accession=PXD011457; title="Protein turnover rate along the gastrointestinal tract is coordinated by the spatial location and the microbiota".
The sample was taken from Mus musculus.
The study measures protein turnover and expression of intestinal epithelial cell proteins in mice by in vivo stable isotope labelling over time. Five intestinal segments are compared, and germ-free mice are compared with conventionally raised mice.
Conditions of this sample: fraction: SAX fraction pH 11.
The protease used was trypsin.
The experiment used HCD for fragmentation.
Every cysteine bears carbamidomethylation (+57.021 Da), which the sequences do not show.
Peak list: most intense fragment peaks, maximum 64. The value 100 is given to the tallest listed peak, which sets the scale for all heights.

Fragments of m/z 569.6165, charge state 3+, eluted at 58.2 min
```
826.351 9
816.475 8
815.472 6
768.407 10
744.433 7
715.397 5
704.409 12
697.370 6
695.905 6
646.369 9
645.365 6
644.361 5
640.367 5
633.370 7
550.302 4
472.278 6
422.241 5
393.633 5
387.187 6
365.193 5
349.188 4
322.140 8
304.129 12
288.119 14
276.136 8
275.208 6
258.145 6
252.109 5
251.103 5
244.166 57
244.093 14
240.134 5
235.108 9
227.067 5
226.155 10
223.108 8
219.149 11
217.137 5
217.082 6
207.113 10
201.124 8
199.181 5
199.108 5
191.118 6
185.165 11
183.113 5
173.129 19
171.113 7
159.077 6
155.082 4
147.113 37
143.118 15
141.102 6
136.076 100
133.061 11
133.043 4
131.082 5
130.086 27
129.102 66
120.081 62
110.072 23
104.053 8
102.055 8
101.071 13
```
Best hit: LNHQM(ox)EGLAFQM(ox)KK
Certainty: confident, 99%
Mods: oxidation on M5 and oxidation on M12; Formula: C73H119N21O22S2; Calculated mass: 1705.8280 Da; Matched intensity: 39%; Bond coverage: 8 of 13; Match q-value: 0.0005; Taxon: Mus musculus; Neutral mass: 1705.828 Da; Stretches of unproven order: L1-H3, Q4-G7
Ions assigned:
  147.113 y1 +K
  275.208 y2 +K
  422.241 y3 +M(ox)
  550.302 y4 +Q
  697.370 y5 +F
  349.188 y5 2+
  768.407 y6 +A
  365.193 b3 +LNH
  826.351 b7
  129.102 y1-H2O
  130.086 y1-NH3
  633.370 y5-CH4SO
  704.409 y6-CH4SO
  101.071 immonium Q
  102.055 immonium E
  104.053 immonium M
  110.072 immonium H
  120.081 immonium F